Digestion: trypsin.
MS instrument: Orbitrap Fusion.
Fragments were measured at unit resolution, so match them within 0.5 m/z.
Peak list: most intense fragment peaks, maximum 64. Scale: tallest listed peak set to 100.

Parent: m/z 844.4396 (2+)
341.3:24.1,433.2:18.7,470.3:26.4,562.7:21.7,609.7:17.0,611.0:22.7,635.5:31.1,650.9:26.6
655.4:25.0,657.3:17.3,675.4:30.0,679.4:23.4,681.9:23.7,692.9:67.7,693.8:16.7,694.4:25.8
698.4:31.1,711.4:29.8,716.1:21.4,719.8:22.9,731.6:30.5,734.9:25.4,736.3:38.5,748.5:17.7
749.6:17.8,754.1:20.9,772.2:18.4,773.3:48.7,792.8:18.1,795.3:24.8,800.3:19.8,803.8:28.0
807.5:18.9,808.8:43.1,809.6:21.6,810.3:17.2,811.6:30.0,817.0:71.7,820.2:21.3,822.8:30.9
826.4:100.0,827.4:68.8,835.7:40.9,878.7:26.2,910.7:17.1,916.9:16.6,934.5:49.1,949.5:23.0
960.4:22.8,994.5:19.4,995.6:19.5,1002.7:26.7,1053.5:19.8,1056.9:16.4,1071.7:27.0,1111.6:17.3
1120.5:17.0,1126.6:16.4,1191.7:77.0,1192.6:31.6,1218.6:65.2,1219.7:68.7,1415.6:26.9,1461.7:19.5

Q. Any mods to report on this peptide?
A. No reportable modification.

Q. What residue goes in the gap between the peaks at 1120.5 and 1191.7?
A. Observed difference: 71.2. Matching residue: alanine (A). Residue mass: 71.0.

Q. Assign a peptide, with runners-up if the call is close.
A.
#1 AGVLGVASVQMIEEER | very high

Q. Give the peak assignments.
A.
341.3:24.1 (b4),433.2:18.7 (y3),470.3:26.4 (?),562.7:21.7 (?),609.7:17.0 (?),611.0:22.7 (?),635.5:31.1 (?),650.9:26.6 (?)
655.4:25.0 (b8),657.3:17.3 (y5-H2O),675.4:30.0 (y5),679.4:23.4 (?),681.9:23.7 (?),692.9:67.7 (?),693.8:16.7 (?),694.4:25.8 (?)
698.4:31.1 (?),711.4:29.8 (?),716.1:21.4 (?),719.8:22.9 (?),731.6:30.5 (?),734.9:25.4 (?),736.3:38.5 (?),748.5:17.7 (?)
749.6:17.8 (?),754.1:20.9 (?),772.2:18.4 (?),773.3:48.7 (?),792.8:18.1 (?),795.3:24.8 (?),800.3:19.8 (?),803.8:28.0 (?)
807.5:18.9 (?),808.8:43.1 (y15++),809.6:21.6 (?),810.3:17.2 (?),811.6:30.0 (?),817.0:71.7 (?),820.2:21.3 (?),822.8:30.9 (?)
826.4:100.0 (?),827.4:68.8 (?),835.7:40.9 (p-H2O++),878.7:26.2 (?),910.7:17.1 (?),916.9:16.6 (?),934.5:49.1 (y7),949.5:23.0 (?)
960.4:22.8 (?),994.5:19.4 (?),995.6:19.5 (b11-H2O),1002.7:26.7 (?),1053.5:19.8 (?),1056.9:16.4 (?),1071.7:27.0 (?),1111.6:17.3 (?)
1120.5:17.0 (y9),1126.6:16.4 (b12),1191.7:77.0 (y10),1192.6:31.6 (y10 13C),1218.6:65.2 (?),1219.7:68.7 (?),1415.6:26.9 (?),1461.7:19.5 (?)